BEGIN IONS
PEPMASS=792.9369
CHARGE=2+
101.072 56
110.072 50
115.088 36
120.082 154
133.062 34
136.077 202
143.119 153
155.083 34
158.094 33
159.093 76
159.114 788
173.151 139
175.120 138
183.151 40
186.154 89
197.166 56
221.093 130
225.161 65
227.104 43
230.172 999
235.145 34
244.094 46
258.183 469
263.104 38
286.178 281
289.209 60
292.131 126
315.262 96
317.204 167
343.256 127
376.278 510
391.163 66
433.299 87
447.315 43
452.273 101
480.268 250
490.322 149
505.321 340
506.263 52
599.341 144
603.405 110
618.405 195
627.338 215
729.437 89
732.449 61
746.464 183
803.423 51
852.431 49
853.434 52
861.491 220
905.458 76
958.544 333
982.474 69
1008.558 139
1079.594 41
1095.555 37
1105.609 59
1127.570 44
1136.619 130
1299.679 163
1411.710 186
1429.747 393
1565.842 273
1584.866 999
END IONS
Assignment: [TMT6plex]-SYFPEELGGK[TMT6plex] [almost certain, 99%]
Modifications: a TMT 6/10/11-plex tag on the N-terminus and a TMT 6/10/11-plex tag on K10
Theoretical neutral mass: 1583.8601 Da
Explained intensity: 47%
Residues whose order the peaks leave open: none
Ions assigned: [(230.172, "tag ion"), (1584.866, "precursor"), (376.278, "y1"), (958.544, "y7"), (480.268, "b2"), (861.491, "y6"), (627.338, "b3"), (136.077, "immonium Y"), (317.204, "b1"), (120.082, "immonium F"), (490.322, "y3"), (599.341, "a3"), (603.405, "y4"), (452.273, "a2"), (433.299, "y2"), (982.474, "b6"), (732.449, "y5"), (289.209, "a1"), (1105.609, "y8"), (853.434, "b5"), (1095.555, "b7")]

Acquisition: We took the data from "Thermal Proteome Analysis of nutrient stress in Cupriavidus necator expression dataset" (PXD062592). Organism(s): Cupriavidus necator H16. Digestion enzyme: trypsin. The measurements were made on Q Exactive. Fragments with a clear isotope pattern were recalculated as singly charged ions.